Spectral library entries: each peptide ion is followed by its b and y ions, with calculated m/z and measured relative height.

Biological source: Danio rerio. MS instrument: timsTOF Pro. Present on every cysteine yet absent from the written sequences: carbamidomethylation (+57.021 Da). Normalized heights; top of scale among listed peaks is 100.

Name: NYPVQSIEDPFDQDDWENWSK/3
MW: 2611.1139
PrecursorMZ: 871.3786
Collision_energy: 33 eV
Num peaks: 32
234.1448 21 y2+
278.1135 34 b2+
332.1585 27 y5++
375.1663 24 b3+
420.2242 51 y3+
474.2347 26 b4+
534.2671 48 y4+
540.2251 30 y8++
602.2933 98 b5+
604.2543 80 y9++
661.7678 36 y10++
663.3097 50 y5+
689.3253 28 b6+
735.3021 62 y11++
783.8284 100 y12++
802.4094 76 b7+
841.3419 55 y13++
849.3890 30 y6+
905.8632 58 y14++
931.4520 23 b8+
962.4052 27 y15++
964.4159 38 y7+
1005.9212 29 y16++
1046.4789 41 b9+
1069.9506 20 y17++
1079.4429 16 y8+
1143.5317 7 b10+
1168.0111 56 y19++
1207.5015 14 y9+
1290.6001 25 b11+
1322.5284 9 y10+
1405.6271 9 b12+

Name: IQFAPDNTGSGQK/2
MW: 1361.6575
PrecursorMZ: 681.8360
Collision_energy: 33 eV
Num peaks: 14
242.1499 100 b2+
332.1928 42 y3+
389.2183 72 b3+
419.2249 26 y4+
460.2554 59 b4+
476.2463 53 y5+
577.2940 37 y6+
672.3351 22 b6+
691.3369 52 y7+
806.3639 24 y8+
887.4258 50 b8+
903.4166 59 y9+
974.4537 12 y10+
1121.5222 36 y11+

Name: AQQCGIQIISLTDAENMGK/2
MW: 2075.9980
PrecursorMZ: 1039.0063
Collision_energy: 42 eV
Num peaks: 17
328.1616 84 b3+
335.1747 41 y3+
449.2177 82 y4+
488.1922 43 b4+
545.2137 67 b5+
578.2603 94 y5+
649.2974 25 y6+
658.2977 75 b6+
764.3243 47 y7+
786.3563 94 b7+
865.3720 100 y8+
899.4404 71 b8+
978.4561 59 y9+
1012.5244 45 b9+
1065.4882 41 y10+
1178.5721 22 y11+
1419.7148 94 y13+